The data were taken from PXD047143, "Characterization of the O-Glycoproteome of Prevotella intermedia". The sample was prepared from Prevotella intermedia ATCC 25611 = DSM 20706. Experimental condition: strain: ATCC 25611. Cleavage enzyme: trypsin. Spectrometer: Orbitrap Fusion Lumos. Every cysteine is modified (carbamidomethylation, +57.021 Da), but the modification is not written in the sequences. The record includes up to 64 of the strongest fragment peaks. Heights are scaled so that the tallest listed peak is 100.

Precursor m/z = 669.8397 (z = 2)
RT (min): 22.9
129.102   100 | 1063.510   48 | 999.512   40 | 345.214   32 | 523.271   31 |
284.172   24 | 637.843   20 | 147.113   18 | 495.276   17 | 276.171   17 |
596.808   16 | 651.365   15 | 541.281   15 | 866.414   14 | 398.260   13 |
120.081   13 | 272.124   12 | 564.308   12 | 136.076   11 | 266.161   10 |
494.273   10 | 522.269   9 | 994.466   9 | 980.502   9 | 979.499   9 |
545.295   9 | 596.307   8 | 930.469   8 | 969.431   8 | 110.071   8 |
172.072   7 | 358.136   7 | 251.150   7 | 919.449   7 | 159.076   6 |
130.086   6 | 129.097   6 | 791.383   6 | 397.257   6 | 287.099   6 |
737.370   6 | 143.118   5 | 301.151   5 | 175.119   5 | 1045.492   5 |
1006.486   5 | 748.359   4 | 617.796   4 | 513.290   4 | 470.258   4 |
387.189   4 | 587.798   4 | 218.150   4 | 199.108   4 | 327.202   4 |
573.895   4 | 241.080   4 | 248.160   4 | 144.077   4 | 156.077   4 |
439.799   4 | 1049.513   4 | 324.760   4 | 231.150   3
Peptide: FKGSNM[Oxidation]LGE[Methyl]PTK
Estimated probability: 90%
Not ruled out: -
Formula: C58H95N15O19S
Monoisotopic mass: 1337.6649 Da
Marked peaks: 129.102 = y1-H2O | 1063.510 = y10 | 999.512 = y10-CH4SO | 345.214 = y3 | 637.843 = precursor-CH4SO++ | 147.113 = y1 | 276.171 = b2 | 120.081 = immonium F | 564.308 = y11-CH4SO++ | 994.466 = b9 | 545.295 = y5 | 596.307 = y11++ | 930.469 = b9-CH4SO | 919.449 = y8 | 130.086 = y1-NH3 | 1045.492 = y10-H2O | 1006.486 = y9 | 470.258 = y4-H2O | 587.798 = y11-NH3++ | 327.202 = y3-H2O | 248.160 = y2